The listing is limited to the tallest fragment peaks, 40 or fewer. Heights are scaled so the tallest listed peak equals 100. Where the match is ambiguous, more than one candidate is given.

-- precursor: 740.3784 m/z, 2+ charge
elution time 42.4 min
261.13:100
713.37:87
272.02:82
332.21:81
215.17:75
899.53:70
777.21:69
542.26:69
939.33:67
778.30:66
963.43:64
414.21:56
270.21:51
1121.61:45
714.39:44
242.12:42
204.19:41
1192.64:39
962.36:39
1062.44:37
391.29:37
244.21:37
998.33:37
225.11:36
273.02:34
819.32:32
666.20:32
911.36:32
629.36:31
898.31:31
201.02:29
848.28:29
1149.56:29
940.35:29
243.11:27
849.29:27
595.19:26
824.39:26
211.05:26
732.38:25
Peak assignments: 215.17 [b2]; 244.21 [a3]; 272.02 [b3]; 777.21 [y6]; 848.28 [y7]; 899.53 [b9]; 962.36 [y8]; 1149.56 [a11]
Suggested sequence: TLGFVNAPVMM(ox)QR
Assignment confidence: weak, 50%
Next best: TLGFVNAPVM(ox)MQR, weak, 45%
Source protein: Putative aspartate aminotransferase YhdR (yhdR, O07587)
Residues: 277-289

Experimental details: The sample was prepared from Bacillus subtilis subsp. subtilis NCIB 3610 = ATCC 6051 = DSM 10. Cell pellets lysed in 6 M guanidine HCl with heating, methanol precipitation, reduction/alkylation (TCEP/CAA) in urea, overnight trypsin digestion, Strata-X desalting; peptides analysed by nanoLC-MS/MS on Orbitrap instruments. Sample details: strain: NCIB 3610; material: pellicle biofilm cells; time: 28 h. Digestion enzyme: trypsin. Peptide fragmentation: HCD. The fragment scans are low resolution (about ±0.5 m/z).